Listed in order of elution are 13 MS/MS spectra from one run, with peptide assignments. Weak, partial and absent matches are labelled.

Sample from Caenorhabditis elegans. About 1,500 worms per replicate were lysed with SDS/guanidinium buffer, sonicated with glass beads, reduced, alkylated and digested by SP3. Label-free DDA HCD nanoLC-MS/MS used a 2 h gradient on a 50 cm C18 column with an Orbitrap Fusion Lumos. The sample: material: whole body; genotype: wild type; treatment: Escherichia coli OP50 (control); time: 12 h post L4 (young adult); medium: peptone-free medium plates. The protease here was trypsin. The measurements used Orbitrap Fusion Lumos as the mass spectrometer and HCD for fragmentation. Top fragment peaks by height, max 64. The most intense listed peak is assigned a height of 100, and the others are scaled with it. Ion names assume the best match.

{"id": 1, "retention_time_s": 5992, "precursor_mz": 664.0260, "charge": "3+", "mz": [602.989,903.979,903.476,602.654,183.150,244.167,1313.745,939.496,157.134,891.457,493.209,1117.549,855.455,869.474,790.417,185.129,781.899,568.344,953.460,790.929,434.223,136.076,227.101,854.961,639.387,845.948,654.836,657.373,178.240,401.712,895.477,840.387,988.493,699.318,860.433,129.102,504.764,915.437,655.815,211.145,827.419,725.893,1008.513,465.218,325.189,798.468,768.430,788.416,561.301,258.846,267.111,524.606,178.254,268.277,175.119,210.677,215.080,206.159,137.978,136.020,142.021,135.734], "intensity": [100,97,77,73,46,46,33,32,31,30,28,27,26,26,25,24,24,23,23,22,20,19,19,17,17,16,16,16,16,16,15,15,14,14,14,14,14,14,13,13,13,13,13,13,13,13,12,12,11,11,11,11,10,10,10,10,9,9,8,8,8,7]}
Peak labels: nothing assigned
Peptide candidates: unidentified
Observed mass: 1989.056 Da

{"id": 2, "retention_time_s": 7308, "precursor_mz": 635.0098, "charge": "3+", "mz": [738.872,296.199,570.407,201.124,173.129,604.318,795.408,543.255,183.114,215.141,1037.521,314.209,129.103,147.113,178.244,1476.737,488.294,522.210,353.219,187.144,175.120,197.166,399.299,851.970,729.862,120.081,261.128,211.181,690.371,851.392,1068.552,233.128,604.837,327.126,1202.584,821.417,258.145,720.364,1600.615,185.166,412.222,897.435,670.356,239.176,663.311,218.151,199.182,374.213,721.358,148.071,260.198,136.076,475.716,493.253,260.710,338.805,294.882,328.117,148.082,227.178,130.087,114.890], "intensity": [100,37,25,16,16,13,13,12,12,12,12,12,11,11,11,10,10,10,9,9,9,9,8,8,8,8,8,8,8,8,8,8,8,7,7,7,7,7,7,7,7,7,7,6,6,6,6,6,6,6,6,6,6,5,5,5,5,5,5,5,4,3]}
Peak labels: 738.87 = y15 2+; 296.20 = b3-H2O; 201.12 = b2; 173.13 = a2; 604.32 = y12 2+; 795.41 = y16 2+; 183.11 = b2-H2O; 215.14 = internal TL; 1037.52 = y10; 314.21 = b3; 129.10 = y1-H2O; 147.11 = y1; 1476.74 = y15; 187.14 = internal TL-CO; 851.97 = y17 2+; 729.86 = y15-H2O 2+; 258.15 = y2-NH3; 199.18 = internal LI-CO; 227.18 = internal LI; 130.09 = y1-NH3
Peptide candidates:
#1 VTLIPGDGIGPEISASVQK with a sodium ion in place of a proton (+21.982 Da) (unlocalised), probability 0.40
Observed mass: 1902.008 Da

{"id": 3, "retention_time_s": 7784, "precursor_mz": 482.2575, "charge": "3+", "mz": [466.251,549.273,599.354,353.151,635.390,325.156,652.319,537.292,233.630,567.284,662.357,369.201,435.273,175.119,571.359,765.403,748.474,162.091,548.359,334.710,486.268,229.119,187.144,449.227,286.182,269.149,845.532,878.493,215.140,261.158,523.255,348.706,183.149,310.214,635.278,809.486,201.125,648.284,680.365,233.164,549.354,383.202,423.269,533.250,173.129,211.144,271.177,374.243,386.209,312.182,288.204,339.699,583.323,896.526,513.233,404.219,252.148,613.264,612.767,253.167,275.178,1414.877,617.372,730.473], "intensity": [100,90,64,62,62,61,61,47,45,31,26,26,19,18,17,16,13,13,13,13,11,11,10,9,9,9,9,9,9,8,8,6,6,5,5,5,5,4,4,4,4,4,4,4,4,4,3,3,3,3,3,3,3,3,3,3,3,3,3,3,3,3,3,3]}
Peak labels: 466.25 = y4; 549.27 = b4-H2O; 353.15 = b2; 325.16 = a2; 652.32 = y6; 537.29 = y5; 233.63 = y4 2+; 567.28 = b4; 662.36 = b5-H2O; 369.20 = y3; 175.12 = y1; 765.40 = y7; 162.09 = a1; 229.12 = internal ID; 187.14 = internal IT-CO; 449.23 = y4-NH3; 269.15 = y5 2+; 878.49 = y8; 215.14 = internal IT; 201.13 = internal ID-CO; 680.37 = b5; 383.20 = y7 2+; 312.18 = y2
Peptide candidates:
#1 (+26)-YYITIIDAPGHR, probability 0.90
Matched intensity: 66%
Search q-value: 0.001
Observed mass: 1443.751 Da
Residues whose order the peaks leave open: Y1-Y2, I3-T4

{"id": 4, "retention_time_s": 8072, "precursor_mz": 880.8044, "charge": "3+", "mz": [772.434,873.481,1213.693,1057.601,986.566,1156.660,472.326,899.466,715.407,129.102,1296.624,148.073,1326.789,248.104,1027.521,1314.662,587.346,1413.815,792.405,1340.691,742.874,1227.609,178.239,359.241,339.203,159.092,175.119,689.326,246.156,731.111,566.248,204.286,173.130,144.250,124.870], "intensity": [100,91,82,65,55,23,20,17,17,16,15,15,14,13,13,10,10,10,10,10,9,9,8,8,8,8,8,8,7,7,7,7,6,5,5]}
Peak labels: 772.43 = y7; 873.48 = y8; 1213.69 = y12; 1057.60 = y10; 986.57 = y9; 1156.66 = y11; 472.33 = y4; 899.47 = b8; 715.41 = y6; 1296.62 = b12-H2O; 1326.79 = y13; 248.10 = b2; 1027.52 = b9; 587.35 = y5; 1413.82 = y14; 792.41 = b15 2+; 742.87 = b14 2+; 1227.61 = b11; 359.24 = y3; 339.20 = internal PIQ; 159.09 = W immonium; 175.12 = y1; 689.33 = b6; 246.16 = y2
Peptide candidates:
#1 GW(kyn)EKPSPIQEASIGVALTGQDILAR, probability 0.90
Matched intensity: 86%
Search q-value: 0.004
Observed mass: 2639.391 Da
Residues whose order the peaks leave open: G1-W2, E3-S6, P7-I8, E10-A11

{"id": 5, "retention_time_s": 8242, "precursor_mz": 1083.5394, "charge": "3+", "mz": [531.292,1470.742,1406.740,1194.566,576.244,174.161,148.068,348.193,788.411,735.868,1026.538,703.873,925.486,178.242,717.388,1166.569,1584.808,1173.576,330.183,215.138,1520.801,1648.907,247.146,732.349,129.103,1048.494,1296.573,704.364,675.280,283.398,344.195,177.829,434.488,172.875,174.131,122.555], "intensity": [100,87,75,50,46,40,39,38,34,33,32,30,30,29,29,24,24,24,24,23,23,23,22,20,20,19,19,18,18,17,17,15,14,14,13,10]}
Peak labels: 531.29 = y5; 1470.74 = y14; 1406.74 = y14-CH4SO; 348.19 = b3; 735.87 = y14 2+; 1026.54 = y10; 703.87 = y14-CH4SO 2+; 925.49 = y9; 717.39 = y7; 1173.58 = y11; 330.18 = b3-H2O; 215.14 = internal TL; 247.15 = b2
Peptide candidates:
#1 VFTLAESLGGC(cam)ESLAELPSIM(ox)THASVPSATR as its M+1 isotope, probability 0.90
Matched intensity: 50%
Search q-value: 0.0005
Observed mass: 3247.596 Da (M+1 peak)
Residues whose order the peaks leave open: V1-F2, L4-L17, P18-I20, H23-A24, S25-V26, P27-R31

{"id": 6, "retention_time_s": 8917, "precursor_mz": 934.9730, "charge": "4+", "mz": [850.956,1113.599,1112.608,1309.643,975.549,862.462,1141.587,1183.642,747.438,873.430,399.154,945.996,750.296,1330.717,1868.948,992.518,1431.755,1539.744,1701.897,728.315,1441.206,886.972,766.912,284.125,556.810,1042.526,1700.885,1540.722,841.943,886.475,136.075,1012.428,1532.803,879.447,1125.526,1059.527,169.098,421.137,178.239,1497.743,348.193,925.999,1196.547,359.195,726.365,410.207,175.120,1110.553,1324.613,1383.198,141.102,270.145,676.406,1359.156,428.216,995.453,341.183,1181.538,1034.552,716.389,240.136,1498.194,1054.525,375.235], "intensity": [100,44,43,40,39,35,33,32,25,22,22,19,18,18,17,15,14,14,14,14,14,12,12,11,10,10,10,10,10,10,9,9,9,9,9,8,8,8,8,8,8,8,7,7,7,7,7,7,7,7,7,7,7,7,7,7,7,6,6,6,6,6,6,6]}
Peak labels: 850.96 = y16 2+; 1112.61 = y10; 1309.64 = y25 2+; 975.55 = y9; 862.46 = y8; 1183.64 = y11; 747.44 = y7; 873.43 = y25 3+; 399.15 = internal PADD; 1330.72 = y12; 1868.95 = parent 2+; 1431.76 = y13; 1701.90 = y16 isotope; 886.97 = y17 2+ isotope; 766.91 = y14 2+; 284.13 = internal PAD; 556.81 = y10 2+; 1700.89 = y16; 841.94 = y16-H2O 2+; 886.48 = y17 2+; 136.08 = Y immonium; 1532.80 = y14; 169.10 = internal PA; 348.19 = internal AIY; 926.00 = y18-H2O 2+; 359.20 = b4; 175.12 = y1; 1110.55 = y21 2+; 141.10 = internal PA-CO; 270.15 = internal PAT; 676.41 = y6; 1359.16 = y26 2+; 428.22 = b5-H2O; 341.18 = b4-H2O; 716.39 = y13 2+; 240.14 = b3-H2O; 375.24 = y3
Peptide candidates:
#1 GSITSVQAIYVPADDLTDPAPATTFAHLDATTVLSR plus a sodium ion in place of a proton (+21.982 Da), site not determined, probability 0.40
Observed mass: 3735.863 Da

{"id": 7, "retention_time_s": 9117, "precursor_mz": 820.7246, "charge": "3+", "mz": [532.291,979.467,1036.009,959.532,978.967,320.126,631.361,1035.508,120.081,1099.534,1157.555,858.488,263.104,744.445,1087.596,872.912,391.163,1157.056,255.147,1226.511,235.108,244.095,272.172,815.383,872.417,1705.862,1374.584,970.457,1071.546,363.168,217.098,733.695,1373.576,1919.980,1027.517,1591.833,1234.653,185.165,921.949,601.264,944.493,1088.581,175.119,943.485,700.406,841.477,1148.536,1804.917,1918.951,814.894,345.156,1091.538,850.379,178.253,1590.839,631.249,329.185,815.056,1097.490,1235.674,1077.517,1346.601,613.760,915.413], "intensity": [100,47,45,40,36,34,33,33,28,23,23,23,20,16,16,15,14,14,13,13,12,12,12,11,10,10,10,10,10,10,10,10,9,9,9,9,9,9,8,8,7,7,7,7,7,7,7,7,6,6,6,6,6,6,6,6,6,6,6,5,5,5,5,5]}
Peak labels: 532.29 = y4; 979.47 = y16 2+ isotope; 1036.01 = y17 2+ isotope; 959.53 = y8; 978.97 = y16 2+; 320.13 = b3; 631.36 = y5; 1035.51 = y17 2+; 120.08 = F immonium; 1099.53 = y19 2+; 1157.56 = y20 2+ isotope; 858.49 = y7; 263.10 = b2; 744.45 = y6; 1087.60 = y9; 872.91 = y14 2+ isotope; 391.16 = b4; 1157.06 = y20 2+; 255.15 = y2-NH3; 1226.51 = b11; 235.11 = a2; 244.10 = internal DGA; 272.17 = y2; 815.38 = parent-NH3 3+ isotope; 872.42 = y14 2+; 1374.58 = b12 isotope; 970.46 = y16-NH3 2+; 363.17 = a4; 1373.58 = b12; 1234.65 = y10; 921.95 = y15 2+; 601.26 = b6-NH3; 175.12 = y1; 1148.54 = y20-NH3 2+; 814.89 = y13 2+; 329.19 = internal TNL; 815.06 = parent-NH3 3+
Peptide candidates:
#1 FDGALNVDLNEFQTNLVPYPR with a potassium ion in place of a proton (+37.956 Da); the site is not settled, probability 0.90
Observed mass: 2459.152 Da

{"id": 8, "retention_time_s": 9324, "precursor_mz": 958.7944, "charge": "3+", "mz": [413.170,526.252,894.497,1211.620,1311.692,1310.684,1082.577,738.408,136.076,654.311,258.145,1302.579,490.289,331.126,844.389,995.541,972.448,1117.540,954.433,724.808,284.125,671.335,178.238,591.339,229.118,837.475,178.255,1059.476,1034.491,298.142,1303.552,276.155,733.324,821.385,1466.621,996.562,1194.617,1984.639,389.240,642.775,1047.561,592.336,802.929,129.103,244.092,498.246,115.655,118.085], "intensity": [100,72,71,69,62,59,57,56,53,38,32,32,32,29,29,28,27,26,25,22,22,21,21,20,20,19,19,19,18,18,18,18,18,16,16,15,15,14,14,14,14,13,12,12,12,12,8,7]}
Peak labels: 413.17 = b4; 526.25 = b5; 894.50 = y8; 1211.62 = y11; 1311.69 = y12 isotope; 1310.68 = y12; 1082.58 = y10; 738.41 = y6; 136.08 = Y immonium; 654.31 = b6; 258.15 = y2-H2O; 1302.58 = b13; 490.29 = y4; 331.13 = internal SGAD; 844.39 = b7; 995.54 = y9; 972.45 = b9; 954.43 = b9-H2O; 284.13 = b3; 591.34 = y5; 229.12 = internal VE; 837.48 = y7; 1059.48 = b10; 298.14 = internal PAE; 276.16 = y2; 389.24 = y3; 129.10 = y1-H2O; 244.09 = internal GAD
Peptide candidates:
#1 DPAEIQW(kyn)GASGADYVVESTGVFTTIEK, probability 0.90
Matched intensity: 77%
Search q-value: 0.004
Observed mass: 2873.361 Da
Residues whose order the peaks leave open: D1-A3, G8-A9, G11-D13, Y14-V15, E26-K27

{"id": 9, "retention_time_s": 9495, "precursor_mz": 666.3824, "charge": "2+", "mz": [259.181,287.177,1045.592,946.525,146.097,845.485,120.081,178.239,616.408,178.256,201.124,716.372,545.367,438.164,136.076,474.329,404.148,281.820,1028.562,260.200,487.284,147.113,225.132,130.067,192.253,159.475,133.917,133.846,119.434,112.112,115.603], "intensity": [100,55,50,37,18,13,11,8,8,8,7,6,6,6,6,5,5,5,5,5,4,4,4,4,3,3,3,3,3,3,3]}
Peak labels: 259.18 = a2; 287.18 = b2; 1045.59 = y10; 946.53 = y9; 845.49 = y8; 120.08 = F immonium; 616.41 = y6; 201.12 = internal VT; 716.37 = b6; 545.37 = y5; 474.33 = y4; 1028.56 = y10-NH3; 260.20 = y2; 147.11 = y1; 112.11 = a1
Peptide candidates:
#1 (+26)-LFVTNDAATILK, probability 0.80
Observed mass: 1330.750 Da

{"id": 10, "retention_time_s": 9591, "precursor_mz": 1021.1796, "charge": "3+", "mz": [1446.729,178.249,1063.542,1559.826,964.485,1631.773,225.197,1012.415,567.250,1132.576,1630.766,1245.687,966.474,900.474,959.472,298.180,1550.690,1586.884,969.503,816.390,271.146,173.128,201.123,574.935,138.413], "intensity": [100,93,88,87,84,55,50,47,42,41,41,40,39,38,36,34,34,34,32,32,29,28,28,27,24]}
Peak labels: 1063.54 = y10; 964.49 = y9; 567.25 = y5; 1245.69 = y12-H2O; 969.50 = b9; 173.13 = a2; 201.12 = b2
Peptide candidates:
#1 VTTPEEIAQVATISAN(deam)GDTVVGNLISDAM(ox)K, probability 0.60
Observed mass: 3060.517 Da

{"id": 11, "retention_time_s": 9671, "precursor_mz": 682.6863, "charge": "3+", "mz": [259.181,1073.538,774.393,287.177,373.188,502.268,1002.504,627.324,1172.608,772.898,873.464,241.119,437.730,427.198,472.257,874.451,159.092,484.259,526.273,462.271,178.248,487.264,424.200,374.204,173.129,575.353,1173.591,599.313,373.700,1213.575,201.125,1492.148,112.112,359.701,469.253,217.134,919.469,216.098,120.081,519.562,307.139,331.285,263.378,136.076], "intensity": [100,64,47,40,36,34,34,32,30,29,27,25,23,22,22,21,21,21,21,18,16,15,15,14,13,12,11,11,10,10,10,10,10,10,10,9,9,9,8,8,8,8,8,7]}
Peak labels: 259.18 = a2; 1073.54 = y10; 774.39 = y7; 287.18 = b2; 373.19 = internal QPF; 502.27 = b4; 1002.50 = y9; 627.32 = y6; 1172.61 = y11; 772.90 = y14 2+; 873.46 = y8; 472.26 = internal PFQV; 874.45 = b7; 484.26 = b4-H2O; 526.27 = y5; 374.20 = b3; 173.13 = internal LS-CO; 1173.59 = b10; 599.31 = b5; 201.13 = internal LS; 469.25 = y4; 216.10 = internal SQ; 120.08 = F immonium
Peptide candidates:
#1 (+26)-FLSQPFQVAEVFTGHQGK, probability 0.85
Matched intensity: 70%
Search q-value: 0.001
Observed mass: 2045.037 Da
Residues whose order the peaks leave open: F1-L2, F6-Q7, H15-K18

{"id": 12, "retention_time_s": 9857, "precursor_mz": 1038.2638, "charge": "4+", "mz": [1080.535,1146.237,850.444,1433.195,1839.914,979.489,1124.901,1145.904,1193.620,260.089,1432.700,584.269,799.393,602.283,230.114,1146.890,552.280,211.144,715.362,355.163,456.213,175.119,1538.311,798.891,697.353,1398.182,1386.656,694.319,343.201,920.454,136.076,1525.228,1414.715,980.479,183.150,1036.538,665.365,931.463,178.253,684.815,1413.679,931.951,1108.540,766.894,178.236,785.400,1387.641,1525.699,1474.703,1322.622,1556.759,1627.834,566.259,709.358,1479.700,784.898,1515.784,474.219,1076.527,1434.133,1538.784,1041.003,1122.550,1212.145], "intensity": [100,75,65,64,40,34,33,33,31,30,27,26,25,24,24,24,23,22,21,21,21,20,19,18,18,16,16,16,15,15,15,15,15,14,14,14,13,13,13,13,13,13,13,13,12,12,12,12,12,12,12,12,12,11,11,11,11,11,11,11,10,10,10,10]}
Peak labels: 1080.54 = y9; 1146.24 = y30 3+ isotope; 850.44 = y7; 1433.20 = y25 2+ isotope; 1839.91 = y16; 979.49 = y8; 1145.90 = y30 3+; 1193.62 = y10; 260.09 = b3; 1432.70 = y25 2+; 584.27 = b6-H2O; 602.28 = b6; 230.11 = internal TQ; 552.28 = y4; 211.14 = internal IP; 715.36 = b7; 355.16 = b4-H2O; 456.21 = b5-H2O; 175.12 = y1; 697.35 = b7-H2O; 343.20 = internal ITQ; 920.45 = y16 2+; 136.08 = Y immonium; 183.15 = internal IP-CO; 665.37 = y5; 1627.83 = y14; 474.22 = b5
Peptide candidates:
#1 DGSITQIPILTM(ox)PNDDITHPIPDLTGYITEGQIYVDR + a sodium ion in place of a proton (+21.982 Da) (site open), probability 0.35
Observed mass: 4149.026 Da

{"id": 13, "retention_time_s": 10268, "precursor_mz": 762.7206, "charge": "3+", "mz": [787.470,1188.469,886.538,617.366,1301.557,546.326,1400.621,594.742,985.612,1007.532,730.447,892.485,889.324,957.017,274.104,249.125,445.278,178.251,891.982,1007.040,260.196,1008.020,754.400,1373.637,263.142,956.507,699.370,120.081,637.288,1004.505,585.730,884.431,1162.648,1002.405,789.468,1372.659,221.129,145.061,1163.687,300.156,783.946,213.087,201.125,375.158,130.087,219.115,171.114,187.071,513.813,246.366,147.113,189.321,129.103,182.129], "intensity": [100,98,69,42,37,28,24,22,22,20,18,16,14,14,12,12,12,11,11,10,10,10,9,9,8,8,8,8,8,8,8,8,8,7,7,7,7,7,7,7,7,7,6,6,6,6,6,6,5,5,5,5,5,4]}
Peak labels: 787.47 = y8; 1188.47 = b11; 886.54 = y9; 617.37 = y6; 1301.56 = b12; 546.33 = y5; 1400.62 = b13; 985.61 = y10; 730.45 = y7; 892.49 = y17 2+ isotope; 889.32 = b8; 274.10 = b3; 249.13 = internal TF; 445.28 = y4; 891.98 = y17 2+; 1007.04 = y19 2+; 260.20 = y2; 956.51 = y18 2+; 120.08 = F immonium; 1002.41 = b9; 221.13 = internal TF-CO; 145.06 = b2; 300.16 = internal IAD; 130.09 = y1-NH3; 171.11 = internal GL; 187.07 = internal GE; 147.11 = y1; 129.10 = y1-H2O
Peptide candidates:
#1 SGETEDTFIADLVVGLATGQIK with a sodium ion in place of a proton (+21.982 Da); the site is not settled, probability 0.90
Observed mass: 2285.140 Da